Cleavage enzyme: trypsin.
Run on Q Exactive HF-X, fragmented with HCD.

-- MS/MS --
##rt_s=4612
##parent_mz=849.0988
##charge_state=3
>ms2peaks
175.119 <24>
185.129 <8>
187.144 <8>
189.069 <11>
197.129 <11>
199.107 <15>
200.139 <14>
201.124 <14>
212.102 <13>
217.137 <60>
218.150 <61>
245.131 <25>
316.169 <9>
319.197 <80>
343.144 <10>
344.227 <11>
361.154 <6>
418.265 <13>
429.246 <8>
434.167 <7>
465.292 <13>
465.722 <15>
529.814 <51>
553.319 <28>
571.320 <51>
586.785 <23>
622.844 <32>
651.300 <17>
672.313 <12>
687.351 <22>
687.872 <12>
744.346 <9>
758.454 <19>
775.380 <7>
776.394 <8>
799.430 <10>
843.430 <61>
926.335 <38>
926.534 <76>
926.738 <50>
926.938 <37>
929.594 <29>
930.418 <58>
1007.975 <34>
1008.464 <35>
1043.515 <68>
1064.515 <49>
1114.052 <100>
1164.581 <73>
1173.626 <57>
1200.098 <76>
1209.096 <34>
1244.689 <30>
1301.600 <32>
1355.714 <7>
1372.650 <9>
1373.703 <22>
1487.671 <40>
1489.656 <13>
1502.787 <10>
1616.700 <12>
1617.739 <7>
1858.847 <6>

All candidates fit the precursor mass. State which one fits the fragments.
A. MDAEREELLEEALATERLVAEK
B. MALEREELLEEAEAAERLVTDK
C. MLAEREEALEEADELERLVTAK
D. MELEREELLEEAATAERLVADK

The answer is MLAEREEALEEADELERLVTAK, option C. Matched b and y ion counts: 1 for A, 2 for B, 30 for C and 1 for D.

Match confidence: secure, 99%
Peak labels: internal LA 185.129 | y2-H2O 200.139 | y2-NH3 201.124 | a2 217.137 | y2 218.150 | b2 245.131 | b3 316.169 | y3 319.197 | y6^2 344.227 | y4 418.265 | y8^2 465.292 | b8^2 465.722 | y9^2 529.814 | b10^2 586.785 | y11^2 622.844 | b11^2 651.300 | b13^2 744.346 | y14-H2O^2 799.430 | prec-NH3^3 843.430 | y8 929.594 | b8 930.418 | b17^2 1007.975 | b9 1043.515 | b18^2 1064.515 | b19^2 1114.052 | b20^2 1164.581 | y10 1173.626 | b21^2 1200.098 | y11 1244.689 | b11 1301.600 | y12-H2O 1355.714 | b12 1372.650 | y12 1373.703 | b13 1487.671 | y13 1502.787 | b14 1616.700 | b16 1858.847